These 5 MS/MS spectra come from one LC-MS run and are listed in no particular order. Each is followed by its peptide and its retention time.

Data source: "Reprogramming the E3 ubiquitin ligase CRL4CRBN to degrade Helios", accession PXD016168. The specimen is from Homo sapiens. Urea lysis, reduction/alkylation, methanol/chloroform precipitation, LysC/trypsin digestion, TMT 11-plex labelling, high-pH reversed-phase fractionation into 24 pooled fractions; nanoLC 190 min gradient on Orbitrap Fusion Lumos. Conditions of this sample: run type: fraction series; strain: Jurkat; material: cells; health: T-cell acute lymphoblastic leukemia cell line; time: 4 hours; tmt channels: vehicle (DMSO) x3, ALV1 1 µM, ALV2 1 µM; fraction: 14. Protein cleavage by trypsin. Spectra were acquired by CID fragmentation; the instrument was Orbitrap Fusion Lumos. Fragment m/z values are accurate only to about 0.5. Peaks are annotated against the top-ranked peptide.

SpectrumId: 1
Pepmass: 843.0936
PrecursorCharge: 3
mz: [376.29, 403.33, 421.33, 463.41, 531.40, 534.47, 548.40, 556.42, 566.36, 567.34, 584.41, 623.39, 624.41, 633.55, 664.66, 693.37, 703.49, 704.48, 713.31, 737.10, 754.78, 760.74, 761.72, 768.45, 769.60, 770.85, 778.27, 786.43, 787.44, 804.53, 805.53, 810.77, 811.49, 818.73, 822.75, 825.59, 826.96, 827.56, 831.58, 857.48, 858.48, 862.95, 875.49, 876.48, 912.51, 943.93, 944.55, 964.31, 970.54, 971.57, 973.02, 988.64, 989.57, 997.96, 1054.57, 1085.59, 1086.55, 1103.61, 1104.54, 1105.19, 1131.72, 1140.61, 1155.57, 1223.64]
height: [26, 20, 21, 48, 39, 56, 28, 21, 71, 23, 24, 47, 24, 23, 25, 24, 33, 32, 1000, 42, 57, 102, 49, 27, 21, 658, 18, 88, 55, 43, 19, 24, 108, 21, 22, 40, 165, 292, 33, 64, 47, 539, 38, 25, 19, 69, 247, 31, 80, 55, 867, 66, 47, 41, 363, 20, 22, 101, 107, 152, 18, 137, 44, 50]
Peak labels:
mz,ion
376.29,y1
534.47,y3
633.55,y4
664.66,y10++
713.31,y11++
770.85,y12++
826.96,y13++
862.95,y14++
1104.54,y18++
760.74,y19+++
421.33,b4
584.41,b5
804.53,b7
875.49,b8
1103.61,b10
403.33,b4-H2O
566.36,b5-H2O
623.39,b6-H2O
786.43,b7-H2O
857.48,b8-H2O
970.54,b9-H2O
567.34,b5-H2O M+1
624.41,b6-H2O M+1
787.44,b7-H2O M+1
805.53,b7 M+1
876.48,b8 M+1
971.57,b9-H2O M+1
Candidate: TFATYGYALDPSLDNHQVSAK(tmt)
Match probability: 99%
Retention time: 113.4 min

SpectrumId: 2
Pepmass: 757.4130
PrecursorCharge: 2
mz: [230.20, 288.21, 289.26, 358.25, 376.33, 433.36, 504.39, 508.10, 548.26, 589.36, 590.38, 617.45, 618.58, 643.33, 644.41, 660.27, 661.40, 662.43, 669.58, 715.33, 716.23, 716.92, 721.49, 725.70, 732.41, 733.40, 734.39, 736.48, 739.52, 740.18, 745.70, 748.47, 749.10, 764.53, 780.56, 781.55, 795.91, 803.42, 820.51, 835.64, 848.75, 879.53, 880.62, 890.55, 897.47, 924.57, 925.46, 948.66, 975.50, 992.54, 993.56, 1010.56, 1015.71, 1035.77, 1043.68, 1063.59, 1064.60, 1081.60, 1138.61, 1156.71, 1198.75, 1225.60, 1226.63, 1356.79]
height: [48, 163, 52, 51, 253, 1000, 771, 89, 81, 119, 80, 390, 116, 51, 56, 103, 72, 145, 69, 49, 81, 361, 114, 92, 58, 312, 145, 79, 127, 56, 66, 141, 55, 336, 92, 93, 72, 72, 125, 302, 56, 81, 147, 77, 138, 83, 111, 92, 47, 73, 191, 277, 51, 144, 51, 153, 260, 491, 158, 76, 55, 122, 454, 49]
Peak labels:
mz,ion
376.33,y1
433.36,y2
504.39,y3
617.45,y4
764.53,y5
835.64,y6
948.66,y7
1035.77,y8
1198.75,y9
643.33,y10++
897.47,b8
1010.56,b9
1081.60,b10
1138.61,b11
358.25,y1-H2O
548.26,b5-H2O
662.43,b6-NH3
732.41,b7-H2O
733.40,b7-NH3
879.53,b8-H2O
992.54,b9-H2O
993.56,b9-NH3
1063.59,b10-H2O
1064.60,b10-NH3
288.21,a3
748.47,parent-H2O++
618.58,y4 M+1
734.39,b7-NH3 M+1
Candidate: NNSYSLAFLAGK(tmt)
Match probability: 99%
Retention time: 140.0 min

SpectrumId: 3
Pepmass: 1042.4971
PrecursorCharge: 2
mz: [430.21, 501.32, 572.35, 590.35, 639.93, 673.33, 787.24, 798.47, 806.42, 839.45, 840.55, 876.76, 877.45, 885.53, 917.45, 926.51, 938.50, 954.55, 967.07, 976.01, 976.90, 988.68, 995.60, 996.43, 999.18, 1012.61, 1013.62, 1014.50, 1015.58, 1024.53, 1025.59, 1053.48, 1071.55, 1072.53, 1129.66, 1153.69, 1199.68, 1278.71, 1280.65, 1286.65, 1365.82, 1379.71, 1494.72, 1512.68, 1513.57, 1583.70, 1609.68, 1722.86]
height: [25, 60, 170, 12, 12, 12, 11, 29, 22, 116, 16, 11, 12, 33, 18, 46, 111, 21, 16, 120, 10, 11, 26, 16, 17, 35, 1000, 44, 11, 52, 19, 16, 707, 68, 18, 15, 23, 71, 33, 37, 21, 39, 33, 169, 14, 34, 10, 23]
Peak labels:
mz,ion
590.35,y5
806.42,y7
877.45,y8
1071.55,y10
1199.68,y11
1286.65,y12
1512.68,y14
1583.70,y15
430.21,b2
501.32,b3
572.35,b4
798.47,b6
885.53,b7
1013.62,b8
1278.71,b11
1365.82,b12
1722.86,b15
1053.48,y10-H2O
995.60,b8-H2O
1014.50,b8 M+1
1072.53,y10 M+1
1513.57,y14 M+1
Candidate: (tmt)-AEAAPESQPPASEDLEVD
Match probability: 99%
Retention time: 77.5 min

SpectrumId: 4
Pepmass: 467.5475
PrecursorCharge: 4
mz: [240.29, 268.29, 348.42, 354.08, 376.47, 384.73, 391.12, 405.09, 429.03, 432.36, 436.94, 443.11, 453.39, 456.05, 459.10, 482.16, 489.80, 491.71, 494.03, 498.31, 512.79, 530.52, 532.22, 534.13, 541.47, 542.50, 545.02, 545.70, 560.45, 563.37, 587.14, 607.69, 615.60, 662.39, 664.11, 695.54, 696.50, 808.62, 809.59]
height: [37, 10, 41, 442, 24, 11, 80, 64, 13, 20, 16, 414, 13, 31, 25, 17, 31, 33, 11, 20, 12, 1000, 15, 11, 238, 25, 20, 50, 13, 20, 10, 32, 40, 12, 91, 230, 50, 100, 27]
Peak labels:
mz,ion
376.47,y1
530.52,y8++
354.08,y8+++
615.60,y10++
664.11,y11++
443.11,y11+++
541.47,b3
695.54,b5
808.62,b6
696.50,b5 M+1
809.59,b6 M+1
Candidate: (tmt)-VLVPGIPGHHAAIK(tmt)
Match probability: 99%
Retention time: 88.0 min

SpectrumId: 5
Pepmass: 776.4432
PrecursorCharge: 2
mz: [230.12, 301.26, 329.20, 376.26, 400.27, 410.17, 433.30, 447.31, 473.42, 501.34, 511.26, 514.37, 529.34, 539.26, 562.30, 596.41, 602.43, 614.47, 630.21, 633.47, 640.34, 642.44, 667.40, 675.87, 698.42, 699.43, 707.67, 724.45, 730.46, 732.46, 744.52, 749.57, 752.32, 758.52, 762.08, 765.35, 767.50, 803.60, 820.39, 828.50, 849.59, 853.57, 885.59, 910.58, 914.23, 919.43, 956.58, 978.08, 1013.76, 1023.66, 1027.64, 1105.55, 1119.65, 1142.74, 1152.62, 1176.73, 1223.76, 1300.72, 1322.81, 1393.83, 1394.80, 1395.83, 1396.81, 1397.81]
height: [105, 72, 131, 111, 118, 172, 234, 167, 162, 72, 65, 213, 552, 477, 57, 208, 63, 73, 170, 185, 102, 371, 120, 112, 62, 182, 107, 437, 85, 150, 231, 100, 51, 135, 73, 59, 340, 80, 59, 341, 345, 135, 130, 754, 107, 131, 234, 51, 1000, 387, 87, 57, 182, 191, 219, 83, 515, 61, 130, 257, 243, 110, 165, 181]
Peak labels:
mz,ion
376.26,y1
433.30,y2
596.41,y3
667.40,y4
724.45,y5
853.57,y6
910.58,y7
1023.66,y8
1152.62,y9
1223.76,y10
329.20,b1
400.27,b2
529.34,b3
642.44,b4
699.43,b5
828.50,b6
885.59,b7
956.58,b8
1119.65,b9
1176.73,b10
511.26,b3-H2O
301.26,a1
501.34,a3
614.47,a4
767.50,parent-H2O++
Candidate: (tmt)-VAEIGEGAYGK(tmt)
Match probability: 99%
Retention time: 75.8 min